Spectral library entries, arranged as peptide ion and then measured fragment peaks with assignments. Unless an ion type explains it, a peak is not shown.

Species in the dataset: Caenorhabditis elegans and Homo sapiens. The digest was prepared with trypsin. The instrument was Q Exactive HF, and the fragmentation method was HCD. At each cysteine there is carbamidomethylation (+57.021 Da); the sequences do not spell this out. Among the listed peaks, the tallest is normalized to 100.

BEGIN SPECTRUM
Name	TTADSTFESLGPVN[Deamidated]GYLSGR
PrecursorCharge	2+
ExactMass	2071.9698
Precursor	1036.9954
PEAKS
mass:175.121 height:12 ann:y1
mass:185.093 height:15 ann:b2-H2O
mass:201.123 height:5 ann:int(SL)
mass:203.103 height:13 ann:b2
mass:221.129 height:4 ann:int(TF-CO)
mass:232.140 height:12 ann:y2
mass:249.123 height:5 ann:int(TF)
mass:256.129 height:9 ann:b3-H2O
mass:274.103 height:4 ann:int(ADS)
mass:277.119 height:7 ann:int(FE)
mass:288.118 height:7 ann:int(TAD)
mass:319.173 height:16 ann:y3
mass:371.156 height:5 ann:b4-H2O
mass:375.154 height:3 ann:int(TADS)
mass:378.166 height:4 ann:int(TFE)
mass:389.167 height:10 ann:b4
mass:432.256 height:10 ann:y4
mass:458.189 height:5 ann:b5-H2O
mass:559.235 height:5 ann:b6-H2O
mass:595.325 height:8 ann:y5
mass:652.343 height:90 ann:y6
mass:706.304 height:4 ann:b7-H2O
mass:749.359 height:5 ann:y7-H2O
mass:767.370 height:42 ann:y7
mass:922.371 height:3 ann:b9-H2O
mass:963.491 height:45 ann:y9
mass:1002.493 height:5 ann:y10-H2O
mass:1020.511 height:100 ann:y10
mass:1133.596 height:26 ann:y11
mass:1202.614 height:4 ann:y12-H2O
mass:1220.626 height:39 ann:y12
mass:1331.650 height:6 ann:y13-H2O
mass:1349.669 height:26 ann:y13
mass:1496.735 height:17 ann:y14
mass:1597.783 height:10 ann:y15
mass:1684.803 height:6 ann:y16
END SPECTRUM
Conf.: near certain

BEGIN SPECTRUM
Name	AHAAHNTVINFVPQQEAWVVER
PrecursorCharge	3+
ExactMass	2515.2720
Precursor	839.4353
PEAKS
mass:175.119 height:13 ann:y1
mass:197.128 height:4 ann:int(VP)
mass:198.123 height:4 ann:int(PQ-CO)
mass:199.144 height:6 ann:int(VV)
mass:200.139 height:7 ann:int(IN-CO)
mass:209.105 height:9 ann:b2
mass:226.119 height:15 ann:int(PQ)
mass:228.134 height:7 ann:int(IN)
mass:280.139 height:4 ann:b3
mass:343.161 height:6 ann:b7-H2O++
mass:352.167 height:15 ann:b7++
mass:354.178 height:8 ann:int(PQQ)
mass:392.695 height:7 ann:b8-H2O++
mass:401.702 height:22 ann:b8++
mass:403.231 height:6 ann:y3
mass:458.245 height:18 ann:b9++
mass:483.218 height:5 ann:int(PQQE)
mass:488.238 height:4 ann:b5
mass:502.304 height:6 ann:y4
mass:515.265 height:45 ann:b10++
mass:554.257 height:4 ann:int(PQQEA)
mass:588.799 height:21 ann:b11++
mass:612.805 height:7 ann:y10-NH3++
mass:621.318 height:18 ann:y10++
mass:688.380 height:7 ann:y5
mass:703.330 height:7 ann:b7
mass:759.416 height:12 ann:y6
mass:784.382 height:6 ann:b8-H2O
mass:802.396 height:16 ann:b8
mass:888.458 height:10 ann:y7
mass:915.479 height:11 ann:b9
mass:1016.519 height:16 ann:y8
mass:1029.523 height:15 ann:b10
mass:1127.557 height:4 ann:y9-NH3
mass:1144.573 height:6 ann:y9
mass:1148.593 height:6 ann:a11
mass:1176.592 height:11 ann:b11
mass:1241.626 height:100 ann:y10
mass:1275.660 height:11 ann:b12
mass:1340.694 height:4 ann:y11
END SPECTRUM
Conf.: near certain

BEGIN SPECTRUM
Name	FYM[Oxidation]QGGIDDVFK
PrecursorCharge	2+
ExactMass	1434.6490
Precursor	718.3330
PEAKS
mass:101.071 height:13 ann:immonium Q
mass:104.053 height:6 ann:immonium M
mass:120.081 height:100 ann:immonium F
mass:129.102 height:31 ann:y1-H2O
mass:130.087 height:24 ann:y1-NH3
mass:136.076 height:81 ann:immonium Y
mass:147.113 height:40 ann:y1
mass:228.135 height:8 ann:int(GGI)
mass:276.102 height:14 ann:int(M[Oxidation]Q)
mass:283.144 height:67 ann:a2
mass:294.181 height:39 ann:y2
mass:311.105 height:5 ann:int(YM[Oxidation])
mass:311.139 height:18 ann:b2
mass:393.250 height:15 ann:y3
mass:394.174 height:12 ann:b3-CH4SO
mass:458.175 height:15 ann:b3
mass:508.277 height:15 ann:y4
mass:623.305 height:14 ann:y5
mass:793.413 height:14 ann:y7
mass:850.432 height:41 ann:y8
mass:960.474 height:8 ann:y9-H2O
mass:961.463 height:23 ann:y9-NH3
mass:978.485 height:10 ann:y9
mass:1061.523 height:14 ann:y10-CH4SO
mass:1125.525 height:7 ann:y10
END SPECTRUM
Conf.: near certain

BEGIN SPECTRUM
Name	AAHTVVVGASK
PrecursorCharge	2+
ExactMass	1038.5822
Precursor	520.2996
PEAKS
mass:72.082 height:19 ann:immonium V
mass:84.081 height:45 ann:immonium K-NH3
mass:110.072 height:100 ann:immonium H
mass:115.087 height:17 ann:a2
mass:129.102 height:83 ann:y1-H2O
mass:130.087 height:31 ann:y1-NH3
mass:143.082 height:20 ann:b2
mass:147.113 height:68 ann:y1
mass:216.135 height:9 ann:y2-H2O
mass:234.145 height:20 ann:y2
mass:262.130 height:9 ann:b3-H2O
mass:280.141 height:17 ann:b3
mass:362.206 height:14 ann:y4
mass:381.186 height:7 ann:b4
mass:440.256 height:25 ann:y9-H2O++
mass:449.262 height:16 ann:y9++
mass:461.274 height:10 ann:y5
mass:462.248 height:7 ann:b5-H2O
mass:560.341 height:7 ann:y6
mass:659.411 height:9 ann:y7
mass:760.459 height:13 ann:y8
END SPECTRUM
Conf.: near certain

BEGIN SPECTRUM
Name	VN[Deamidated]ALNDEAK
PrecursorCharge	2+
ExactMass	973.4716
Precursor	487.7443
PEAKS
mass:72.081 height:87 ann:immonium V
mass:84.045 height:6 ann:immonium E-H2O
mass:84.081 height:15 ann:immonium K-NH3
mass:86.097 height:100 ann:immonium L/I
mass:87.056 height:7 ann:immonium N
mass:88.040 height:5 ann:immonium D
mass:102.055 height:11 ann:immonium E
mass:129.103 height:24 ann:y1-H2O
mass:130.086 height:15 ann:y1-NH3
mass:147.113 height:32 ann:y1
mass:157.133 height:8 ann:int(AL-CO)
mass:159.077 height:4 ann:int(N[Deamidated]A-CO)
mass:185.129 height:4 ann:int(AL)
mass:187.071 height:5 ann:int(N[Deamidated]A)
mass:187.108 height:25 ann:a2
mass:200.140 height:3 ann:y2-H2O
mass:201.124 height:17 ann:y2-NH3
mass:215.103 height:33 ann:b2
mass:218.150 height:10 ann:y2
mass:228.134 height:3 ann:int(LN)
mass:230.077 height:8 ann:int(ND)
mass:245.078 height:3 ann:int(DE)
mass:258.146 height:4 ann:a3
mass:286.140 height:11 ann:b3
mass:300.156 height:4 ann:int(N[Deamidated]AL)
mass:329.182 height:4 ann:y3-H2O
mass:343.159 height:5 ann:int(LND)
mass:347.193 height:6 ann:y3
mass:359.120 height:4 ann:int(NDE)
mass:414.198 height:4 ann:int(N[Deamidated]ALN)
mass:430.156 height:4 ann:int(NDEA)
mass:462.217 height:6 ann:y4
mass:576.266 height:13 ann:y5
mass:689.343 height:8 ann:y6
mass:760.385 height:19 ann:y7
mass:875.414 height:12 ann:y8
END SPECTRUM
Conf.: near certain